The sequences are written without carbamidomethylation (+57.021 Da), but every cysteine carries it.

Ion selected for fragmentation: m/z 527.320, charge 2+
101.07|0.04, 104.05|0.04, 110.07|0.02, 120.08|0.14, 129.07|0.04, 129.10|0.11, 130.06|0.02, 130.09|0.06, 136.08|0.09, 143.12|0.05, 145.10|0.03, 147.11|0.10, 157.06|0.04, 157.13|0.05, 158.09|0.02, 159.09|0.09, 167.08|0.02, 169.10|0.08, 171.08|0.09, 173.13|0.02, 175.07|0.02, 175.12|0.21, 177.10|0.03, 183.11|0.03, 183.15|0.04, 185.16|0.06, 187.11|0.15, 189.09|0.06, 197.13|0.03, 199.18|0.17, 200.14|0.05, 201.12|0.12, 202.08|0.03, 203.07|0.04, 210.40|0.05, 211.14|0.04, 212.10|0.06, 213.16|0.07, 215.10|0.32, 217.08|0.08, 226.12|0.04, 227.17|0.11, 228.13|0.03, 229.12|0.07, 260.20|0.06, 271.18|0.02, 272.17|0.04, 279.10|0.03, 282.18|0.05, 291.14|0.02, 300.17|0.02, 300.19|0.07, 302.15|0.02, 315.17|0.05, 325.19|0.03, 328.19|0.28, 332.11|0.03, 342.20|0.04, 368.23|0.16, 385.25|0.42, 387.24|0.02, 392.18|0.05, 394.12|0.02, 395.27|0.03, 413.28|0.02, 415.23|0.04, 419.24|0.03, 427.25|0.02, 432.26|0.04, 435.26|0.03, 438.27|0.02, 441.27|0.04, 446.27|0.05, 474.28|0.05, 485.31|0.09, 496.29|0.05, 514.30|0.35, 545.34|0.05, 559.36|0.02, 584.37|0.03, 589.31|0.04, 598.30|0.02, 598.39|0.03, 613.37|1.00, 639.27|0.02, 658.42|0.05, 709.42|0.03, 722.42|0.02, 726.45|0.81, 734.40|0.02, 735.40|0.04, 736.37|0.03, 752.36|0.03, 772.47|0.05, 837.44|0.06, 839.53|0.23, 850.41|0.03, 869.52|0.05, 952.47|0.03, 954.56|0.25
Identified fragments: 175.12: y1 +R, 385.25: y3 +PL, 514.30: y4 +E, 613.37: y5 +V, 726.45: y6 +L, 839.53: y7 +I, 954.56: y8 +D, 215.10: b2 +VD, 328.19: b3 +I, 441.27: b4 +L, 158.09: y1-NH3, 271.18: y2-NH3, 368.23: y3-NH3, 496.29: y4-H2O, 709.42: y6-NH3, 187.11: a2, 300.19: a3, 413.28: a4, 183.15: internal PL-CO, 185.16: internal LV-CO, 199.18: internal IL-CO, 201.12: internal DI-CO, 211.14: internal PL, 213.16: internal LV, 227.17: internal IL, 229.12: internal DI, 342.20: internal DIL
Top candidate: VDILVEPLR
Confidence in the match: confident, 99%
PTMs: none
Elemental formula: C48H84N12O14
Explained intensity: 62%
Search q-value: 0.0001
Protein match: Cullin-associated NEDD8-dissociated protein 1-like isoform X1 (LOC116298808, A0A6P8I7D8)
Protein positions: 1145-1153

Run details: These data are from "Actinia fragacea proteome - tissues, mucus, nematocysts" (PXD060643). The sample material stems from Actinia fragacea. Sample conditions: material: nematocysts; extract: SDT buffer protein extract, trypsin digest. Proteolysis was carried out with trypsin. Data acquired on Q Exactive HF.